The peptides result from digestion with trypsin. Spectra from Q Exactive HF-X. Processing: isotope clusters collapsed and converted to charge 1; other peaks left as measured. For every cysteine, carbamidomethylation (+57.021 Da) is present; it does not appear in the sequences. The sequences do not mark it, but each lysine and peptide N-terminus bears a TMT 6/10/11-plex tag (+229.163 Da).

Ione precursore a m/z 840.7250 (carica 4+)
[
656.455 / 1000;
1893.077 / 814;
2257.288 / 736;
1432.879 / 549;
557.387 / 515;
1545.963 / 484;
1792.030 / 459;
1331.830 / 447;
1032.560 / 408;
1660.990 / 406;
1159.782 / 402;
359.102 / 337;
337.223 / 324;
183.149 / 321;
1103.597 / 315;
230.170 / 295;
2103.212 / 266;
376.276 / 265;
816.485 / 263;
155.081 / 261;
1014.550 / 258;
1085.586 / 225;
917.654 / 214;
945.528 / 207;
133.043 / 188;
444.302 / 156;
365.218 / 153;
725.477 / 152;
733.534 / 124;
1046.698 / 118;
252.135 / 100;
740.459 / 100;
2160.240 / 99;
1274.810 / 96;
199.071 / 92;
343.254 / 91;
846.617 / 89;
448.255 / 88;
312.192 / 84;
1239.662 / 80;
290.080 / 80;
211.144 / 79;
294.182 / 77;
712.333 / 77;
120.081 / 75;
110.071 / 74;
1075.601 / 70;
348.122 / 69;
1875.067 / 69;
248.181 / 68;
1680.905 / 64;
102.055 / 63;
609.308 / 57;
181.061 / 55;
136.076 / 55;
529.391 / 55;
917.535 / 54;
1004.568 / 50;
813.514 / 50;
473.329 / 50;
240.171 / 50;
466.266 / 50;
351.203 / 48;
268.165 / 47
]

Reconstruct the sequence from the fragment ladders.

The 4+ precursor ion, m/z 840.7250, has neutral mass 3358.871 Da.

Reading from the C-terminal end, the y series starts at water plus a proton (19.018):
y1 376.276: +357.258 = K(+229.16)
y2 733.534: +357.258 = K(+229.16)
y3 846.617: +113.083 = L/I
y4 917.654: +71.037 = A
y5 1046.698: +129.044 = E
y6 1159.782: +113.084 = L/I
y7 1274.810: +115.028 = D
y8 1331.830: +57.020 = G
y9 1432.879: +101.049 = T
y10 1545.963: +113.084 = L/I
y11 1660.990: +115.027 = D
y12 1792.030: +131.040 = M
y13 1893.077: +101.047 = T
y15 2103.212: +210.135 = maybe L/I + P; order not shown
y16 2160.240: +57.028 = G
y17 2257.288: +97.048 = P
Remaining mass between the last y ion and MH+: 1102.59 = an unresolved gap

b ions read from the N-terminal end; the starting point is a proton (1.007):
b1 343.254: +342.247 = L/I with the terminal +229.16
b2 444.302: +101.048 = T
b3 557.387: +113.085 = L/I
b4 656.455: +99.068 = V
b5 816.485: +160.030 = C(+57.02)
b6 945.528: +129.043 = E
b7 1032.560: +87.032 = S
b8 1103.597: +71.037 = A

These steps get as far as LTLVCESAPG<gap 210.135>TMDLTGDLEALKK, leaving the gaps open. Mass does not tell L from I, so L stands for either.

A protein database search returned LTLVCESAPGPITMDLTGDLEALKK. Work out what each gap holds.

210.135 = PI (calculated 210.137)
Total: 3358.870 Da calculated, 3358.871 Da from the precursor.

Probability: 0.99
Ions assigned: 102.055 immonium E, 133.043 immonium C(cam), 155.081 internal-PG, 183.149 internal-PI-CO, 211.144 internal-PI, 230.170 tag ion, 252.135 internal-PGP, 268.165 internal-GPI, 290.080 internal-CE, 294.182 internal-PIT-H2O, 312.192 internal-PIT, 343.254 b1, 348.122 internal-TMD, 365.218 internal-PGPI, 376.276 y1, 444.302 b2, 466.266 internal-PGPIT, 529.391 a3, 557.387 b3, 656.455 b4, 733.534 y2, 816.485 b5, 846.617 y3, 917.535 a6, 917.654 y4, 945.528 b6, 1004.568 a7, 1014.550 b7-H2O, 1032.560 b7, 1046.698 y5, 1075.601 a8, 1085.586 b8-H2O, 1103.597 b8, 1159.782 y6, 1239.662 b10-H2O, 1274.810 y7, 1331.830 y8, 1432.879 y9, 1545.963 y10, 1660.990 y11, 1792.030 y12, 1875.067 y13-H2O, 1893.077 y13, 2103.212 y15, 2160.240 y16, 2257.288 y17